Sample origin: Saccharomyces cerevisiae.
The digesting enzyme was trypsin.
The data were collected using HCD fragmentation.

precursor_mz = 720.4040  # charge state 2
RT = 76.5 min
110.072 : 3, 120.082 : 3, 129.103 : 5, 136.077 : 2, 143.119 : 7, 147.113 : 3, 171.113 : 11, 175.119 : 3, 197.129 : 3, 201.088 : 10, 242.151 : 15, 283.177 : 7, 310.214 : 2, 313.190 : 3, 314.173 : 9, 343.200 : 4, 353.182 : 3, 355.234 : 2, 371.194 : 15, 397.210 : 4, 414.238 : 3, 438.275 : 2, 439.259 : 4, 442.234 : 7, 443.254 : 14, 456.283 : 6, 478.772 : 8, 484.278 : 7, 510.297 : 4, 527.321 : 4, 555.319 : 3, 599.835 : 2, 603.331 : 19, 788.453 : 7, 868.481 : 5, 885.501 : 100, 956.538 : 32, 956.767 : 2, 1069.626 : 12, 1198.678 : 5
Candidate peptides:
#1 GLAELAPGKPVTMR, highly likely
Elemental formula: C63H110N18O18S
Monoisotopic mass: 1438.7966 Da
Precursor error: -2.2 ppm
Explained intensity: 85%
Bonds covered: 8 of 13
Organism: Saccharomyces cerevisiae
Measured neutral mass: 1438.793 Da
Order not shown by the fragments: G1-L2, G8-K9, P10-M13
What each peak is: 175.119 y1; 603.331 y5; 788.453 y7; 885.501 y8; 443.254 y8^2; 956.538 y9; 478.772 y9^2; 1069.626 y10; 599.835 y11^2; 171.113 b2; 242.151 b3; 371.194 b4; 484.278 b5; 555.319 b6; 868.481 y8-NH3; 353.182 b4-H2O; 143.119 a2; 343.200 a4; 456.283 a5; 527.321 a6; 197.129 internal PV; 201.088 internal AE; 283.177 internal PGK; 314.173 internal LAE